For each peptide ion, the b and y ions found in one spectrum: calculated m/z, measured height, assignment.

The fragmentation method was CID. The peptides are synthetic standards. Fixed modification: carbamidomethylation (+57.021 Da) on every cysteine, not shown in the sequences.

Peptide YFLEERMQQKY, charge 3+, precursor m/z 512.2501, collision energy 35
• 182.081: 50 y1
• 283.650: 340 y4²⁺
• 311.139: 160 b2
• 424.223: 20 b3
• 427.221: 10 y6²⁺
• 491.742: 80 y7²⁺
• 556.264: 180 y8²⁺
• 612.806: 999 y9²⁺
• 613.287: 549 b9²⁺
• 677.335: 10 b10²⁺
• 686.340: 120 y10²⁺

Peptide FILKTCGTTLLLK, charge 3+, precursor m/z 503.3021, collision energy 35
• 261.160: 90 b2
• 486.365: 10 y4
• 567.831: 30 y10²⁺
• 568.313: 10 b10²⁺
• 624.855: 999 b11²⁺
• 681.397: 60 b12²⁺

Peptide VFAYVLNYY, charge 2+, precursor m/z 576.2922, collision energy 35
• 182.081: 143 y1
• 247.144: 41 b2
• 318.181: 143 b3
• 345.145: 285 y2
• 459.187: 999 y3
• 481.245: 184 b4
• 671.340: 102 y5
• 693.397: 367 b6
• 807.440: 102 b7
• 834.403: 41 y6
• 905.440: 20 y7
• 970.503: 306 b8